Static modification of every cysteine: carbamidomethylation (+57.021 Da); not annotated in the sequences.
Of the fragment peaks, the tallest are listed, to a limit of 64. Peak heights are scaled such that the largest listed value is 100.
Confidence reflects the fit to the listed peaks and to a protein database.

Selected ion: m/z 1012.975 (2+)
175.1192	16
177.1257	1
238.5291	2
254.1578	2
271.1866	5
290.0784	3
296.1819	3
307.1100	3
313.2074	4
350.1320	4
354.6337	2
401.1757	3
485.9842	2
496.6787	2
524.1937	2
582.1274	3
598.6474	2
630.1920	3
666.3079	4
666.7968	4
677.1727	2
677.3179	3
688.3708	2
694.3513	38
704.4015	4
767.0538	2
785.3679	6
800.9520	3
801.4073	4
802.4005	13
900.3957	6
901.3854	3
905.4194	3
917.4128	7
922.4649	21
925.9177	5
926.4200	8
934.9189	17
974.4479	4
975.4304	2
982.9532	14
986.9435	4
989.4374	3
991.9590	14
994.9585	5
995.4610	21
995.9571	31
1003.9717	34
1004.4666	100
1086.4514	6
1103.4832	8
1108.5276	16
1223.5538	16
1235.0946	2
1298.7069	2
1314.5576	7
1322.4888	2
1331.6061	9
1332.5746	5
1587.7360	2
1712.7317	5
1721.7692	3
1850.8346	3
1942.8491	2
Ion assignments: 175.12 -> y1 +R | 694.35 -> y5 | 922.46 -> y7 +ID | 1108.53 -> y9 +AD | 1223.55 -> y10 +D | 1712.73 -> y14 | 934.92 -> y15 2+ +R | 313.21 -> b2 +RR | 802.40 -> b6 | 917.41 -> b7 +D | 1103.48 -> b9 +AD | 1331.61 -> b11 +ID | 666.31 -> b11 2+ | 1721.77 -> b14 +YIN | 1850.83 -> b15 +E | 925.92 -> b15 2+ | 401.18 -> y3-NH3 | 677.32 -> y5-NH3 | 905.42 -> y7-NH3 | 926.42 -> y15-NH3 2+ | 296.18 -> b2-NH3 | 785.37 -> b6-NH3 | 900.40 -> b7-NH3 | 1086.45 -> b9-NH3 | 1314.56 -> b11-NH3 | 1003.97 -> precursor-H2O 2+ | 1004.47 -> precursor-NH3 2+
Interpretation: RRPYNDDADIDYINER
Assignment confidence: confident
Formula: C85H129N27O31
Explained intensity: 67%
Precursor neutral mass: 2023.935 Da
Order taken from the database: P3-D6, A8-D9, I10-D11, Y12-N14

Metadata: Conditions of this sample: run type: standard. Ion dissociation was performed by HCD. Source: synthetic peptides.